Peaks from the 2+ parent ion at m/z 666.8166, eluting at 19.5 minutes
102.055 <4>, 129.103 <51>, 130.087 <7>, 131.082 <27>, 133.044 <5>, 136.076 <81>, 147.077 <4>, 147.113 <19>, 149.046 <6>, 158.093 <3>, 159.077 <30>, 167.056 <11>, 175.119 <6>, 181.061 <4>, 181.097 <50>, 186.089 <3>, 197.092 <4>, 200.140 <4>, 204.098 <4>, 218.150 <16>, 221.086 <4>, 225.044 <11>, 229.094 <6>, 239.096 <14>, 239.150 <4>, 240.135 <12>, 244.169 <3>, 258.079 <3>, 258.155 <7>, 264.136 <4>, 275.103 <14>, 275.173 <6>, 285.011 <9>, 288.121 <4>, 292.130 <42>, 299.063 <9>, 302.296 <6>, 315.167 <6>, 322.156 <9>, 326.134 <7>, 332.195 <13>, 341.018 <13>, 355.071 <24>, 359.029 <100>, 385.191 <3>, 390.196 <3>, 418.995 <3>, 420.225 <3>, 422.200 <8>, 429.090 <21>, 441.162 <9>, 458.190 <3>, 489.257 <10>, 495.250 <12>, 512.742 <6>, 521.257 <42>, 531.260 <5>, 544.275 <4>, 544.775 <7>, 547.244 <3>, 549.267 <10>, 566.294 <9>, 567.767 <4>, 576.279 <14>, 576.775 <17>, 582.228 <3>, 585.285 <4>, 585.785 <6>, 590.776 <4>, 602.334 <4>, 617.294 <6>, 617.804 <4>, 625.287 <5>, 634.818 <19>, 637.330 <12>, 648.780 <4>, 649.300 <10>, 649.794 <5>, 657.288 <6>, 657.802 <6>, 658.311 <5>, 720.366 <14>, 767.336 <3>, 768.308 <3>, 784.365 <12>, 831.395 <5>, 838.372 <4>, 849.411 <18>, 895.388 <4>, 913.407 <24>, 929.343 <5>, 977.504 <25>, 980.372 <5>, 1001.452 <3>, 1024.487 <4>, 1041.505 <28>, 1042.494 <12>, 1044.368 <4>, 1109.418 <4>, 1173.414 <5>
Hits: {"YQKEM[Oxidation]AAYNAK": "firm, 99%"}
Modified residues: oxidation on M5
Calculated mass: 1331.6180 Da
Mass error: +0.5 ppm
Bonds covered: 10 of 10
Taxon: Ectocarpus siliculosus
Order not fixed by the main ion series: none
Peaks accounted for:
136.08,immonium Y
129.10,y1-H2O
521.26,y9^2
292.13,b2
1041.51,y9
977.50,y9-CH4SO
913.41,y8
634.82,p-CH4SO^2
147.11,y1
849.41,y8-CH4SO
576.78,y10-NH3^2
218.15,y2
275.10,b2-NH3
720.37,y7-CH4SO
576.28,y10-H2O^2
332.20,y3
495.25,y4
784.37,y7
637.33,y6
489.26,y9-CH4SO^2
549.27,b4
566.29,y5
130.09,y1-NH3
512.74,y9-NH3^2
315.17,y3-NH3
657.80,p-H2O^2
658.31,p-NH3^2
531.26,b4-H2O
895.39,y8-H2O
264.14,a2
1024.49,y9-NH3
585.29,y10^2
102.06,immonium E
838.37,b7
200.14,y2-H2O
1001.45,b8
767.34,b6
420.23,b3

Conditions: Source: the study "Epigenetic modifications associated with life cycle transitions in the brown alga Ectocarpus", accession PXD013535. Species sampled: Ectocarpus siliculosus. Sample conditions: strain: Ec32; material: histones from isolated nuclei; extract: acid-extracted histones, SDS-PAGE gel band, protease digest. Enzymatic digestion was performed using trypsin. Spectra from Q Exactive HF-X, fragmentation method HCD.